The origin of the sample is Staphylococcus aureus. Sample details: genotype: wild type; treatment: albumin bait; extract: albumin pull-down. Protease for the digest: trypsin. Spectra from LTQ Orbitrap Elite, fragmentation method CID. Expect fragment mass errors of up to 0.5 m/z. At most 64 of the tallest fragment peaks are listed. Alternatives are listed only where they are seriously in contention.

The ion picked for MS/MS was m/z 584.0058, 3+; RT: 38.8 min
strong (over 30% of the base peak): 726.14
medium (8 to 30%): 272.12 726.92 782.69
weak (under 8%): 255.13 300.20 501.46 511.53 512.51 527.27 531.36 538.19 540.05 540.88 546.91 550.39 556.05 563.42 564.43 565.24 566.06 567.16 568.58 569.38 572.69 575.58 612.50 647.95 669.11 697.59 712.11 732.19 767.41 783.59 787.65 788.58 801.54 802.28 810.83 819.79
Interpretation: WLGGLLTNYKTISKR (75%); or WLGGILTNYKTISKR (25%)
Precursor neutral mass: 1748.996 Da
Marked peaks for the leading candidate: a2 = 272.12, b2 = 300.20, y9²⁺ = 556.05, y11²⁺ = 669.11, y12²⁺ = 697.59, y13²⁺ = 726.14, y14²⁺ = 782.69